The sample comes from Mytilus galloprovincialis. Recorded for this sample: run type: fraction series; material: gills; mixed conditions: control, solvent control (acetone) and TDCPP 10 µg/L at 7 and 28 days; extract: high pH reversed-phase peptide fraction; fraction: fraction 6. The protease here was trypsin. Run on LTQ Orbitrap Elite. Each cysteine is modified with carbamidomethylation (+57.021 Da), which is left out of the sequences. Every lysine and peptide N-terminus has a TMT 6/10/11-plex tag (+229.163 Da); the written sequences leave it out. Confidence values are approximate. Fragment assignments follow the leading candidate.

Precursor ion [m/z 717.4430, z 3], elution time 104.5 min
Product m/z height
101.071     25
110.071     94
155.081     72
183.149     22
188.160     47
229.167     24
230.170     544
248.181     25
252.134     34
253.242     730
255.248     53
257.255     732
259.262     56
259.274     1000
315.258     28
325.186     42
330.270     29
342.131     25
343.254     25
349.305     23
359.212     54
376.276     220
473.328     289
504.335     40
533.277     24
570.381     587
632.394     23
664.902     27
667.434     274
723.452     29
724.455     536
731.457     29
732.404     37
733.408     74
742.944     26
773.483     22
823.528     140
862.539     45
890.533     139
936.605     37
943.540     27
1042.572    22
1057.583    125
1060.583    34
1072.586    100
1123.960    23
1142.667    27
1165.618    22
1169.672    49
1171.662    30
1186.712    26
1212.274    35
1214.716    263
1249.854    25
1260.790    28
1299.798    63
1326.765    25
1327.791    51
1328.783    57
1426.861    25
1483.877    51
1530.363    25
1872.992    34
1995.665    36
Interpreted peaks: 376.276 y1, 473.328 y2, 570.381 y3, 667.434 y4, 724.455 y5, 823.528 y6, 936.605 y7, 1260.790 y10, 359.212 b1, 533.277 b3, 890.533 b4, 1214.716 b7, 1327.791 b8, 1426.861 b9, 1483.877 b10, 862.539 a4, 1186.712 a7, 1299.798 a8, 252.134 int GPP, 325.186 int PIN, 230.170 whole tag, 1328.783 b8 M+1
Putative IDs: {"ESSKPINIVGPPPK": "99%"}
Modifications: only the fixed ones | Elemental formula: C90[13C]12H171N20[15N]3O26 | Monoisotopic mass: 2149.3079 Da | Error: -0.4 ppm | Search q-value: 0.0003 | Source protein: Carboxylic ester hydrolase (MGAL_10B003787, A0A8B6FDR5) | Protein positions: 455-468 | Measured neutral mass: 2149.307 Da | Stretches of unproven order: P5-N7